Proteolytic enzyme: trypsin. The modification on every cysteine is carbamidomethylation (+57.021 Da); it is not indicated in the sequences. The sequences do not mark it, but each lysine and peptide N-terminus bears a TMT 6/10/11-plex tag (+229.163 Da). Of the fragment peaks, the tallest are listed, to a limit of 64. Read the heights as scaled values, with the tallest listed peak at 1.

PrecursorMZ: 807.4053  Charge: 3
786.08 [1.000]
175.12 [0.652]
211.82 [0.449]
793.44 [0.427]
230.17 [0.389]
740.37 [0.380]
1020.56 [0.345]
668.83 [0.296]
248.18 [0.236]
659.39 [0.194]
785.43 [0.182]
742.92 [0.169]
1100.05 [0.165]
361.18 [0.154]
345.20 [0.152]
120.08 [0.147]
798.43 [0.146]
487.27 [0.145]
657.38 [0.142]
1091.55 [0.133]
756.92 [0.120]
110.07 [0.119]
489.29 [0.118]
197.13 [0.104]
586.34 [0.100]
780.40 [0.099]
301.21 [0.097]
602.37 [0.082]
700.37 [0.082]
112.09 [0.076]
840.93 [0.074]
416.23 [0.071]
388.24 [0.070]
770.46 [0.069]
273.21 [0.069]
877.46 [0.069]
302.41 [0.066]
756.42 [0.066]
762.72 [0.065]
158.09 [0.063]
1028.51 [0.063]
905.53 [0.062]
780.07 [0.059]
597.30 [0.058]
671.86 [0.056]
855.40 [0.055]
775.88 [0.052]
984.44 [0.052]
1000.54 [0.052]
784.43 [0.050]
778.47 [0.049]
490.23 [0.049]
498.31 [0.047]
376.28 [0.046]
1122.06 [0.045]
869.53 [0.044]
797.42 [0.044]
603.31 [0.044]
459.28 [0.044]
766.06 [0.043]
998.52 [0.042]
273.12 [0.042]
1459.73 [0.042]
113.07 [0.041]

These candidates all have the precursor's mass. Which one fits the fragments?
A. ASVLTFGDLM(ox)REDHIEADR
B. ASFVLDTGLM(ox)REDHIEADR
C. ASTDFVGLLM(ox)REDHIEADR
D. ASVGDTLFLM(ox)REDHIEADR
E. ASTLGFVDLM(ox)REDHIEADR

(E)

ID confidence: confident
Fragment annotation: {"y1 +R": 175.12, "y3 +AD": 361.18, "y4 +E": 490.23, "y5 +I": 603.31, "y6 +H": 740.37, "y7 +D": 855.40, "y8 +E": 984.44, "b1 +A": 301.21, "b2 +S": 388.24, "b3 +T": 489.29, "b4 +L": 602.37, "b5 +G": 659.39, "b7 +FV": 905.53, "b8 +D": 1020.56, "b13++": 840.93, "y1-NH3": 158.09, "y2-NH3": 273.12, "a1": 273.21, "p-CH4SO+++": 786.08, "imm. H": 110.07, "imm. R-NH3": 112.09, "imm. F": 120.08, "tag ion": 230.17}